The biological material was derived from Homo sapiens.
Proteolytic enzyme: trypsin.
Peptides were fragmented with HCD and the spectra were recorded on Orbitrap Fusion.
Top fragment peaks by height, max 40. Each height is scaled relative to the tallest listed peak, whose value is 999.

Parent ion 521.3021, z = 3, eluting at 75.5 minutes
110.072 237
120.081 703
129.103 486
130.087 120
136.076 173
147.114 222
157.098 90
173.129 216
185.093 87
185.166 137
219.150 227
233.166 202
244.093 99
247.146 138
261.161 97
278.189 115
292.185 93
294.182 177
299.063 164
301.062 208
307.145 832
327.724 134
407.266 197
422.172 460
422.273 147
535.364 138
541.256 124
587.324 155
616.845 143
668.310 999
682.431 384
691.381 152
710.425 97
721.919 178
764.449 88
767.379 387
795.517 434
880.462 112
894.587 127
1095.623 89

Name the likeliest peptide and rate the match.
LFKPPVLVFVDC(+57.02)K (near certain)

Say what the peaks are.
120.081 = immonium F, 129.103 = y1-H2O, 130.087 = y1-NH3, 147.114 = y1, 219.150 = int. VF-CO, 233.166 = a2, 247.146 = int. VF, 261.161 = b2, 292.185 = b5²⁺, 294.182 = int. PPV, 307.145 = y2, 407.266 = int. PPVL, 422.172 = y3, 587.324 = y10²⁺, 668.310 = y5, 682.431 = b6, 767.379 = y6, 795.517 = b7, 880.462 = y7, 894.587 = b8

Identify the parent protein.
Probable ATP-dependent RNA helicase DDX59 (DDX59, Q5T1V6), residues 442 to 454.

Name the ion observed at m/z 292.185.
That peak, m/z 292.185, is b5²⁺: the first 5 residues (LFKPP), charge 2+.

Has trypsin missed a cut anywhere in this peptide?
None.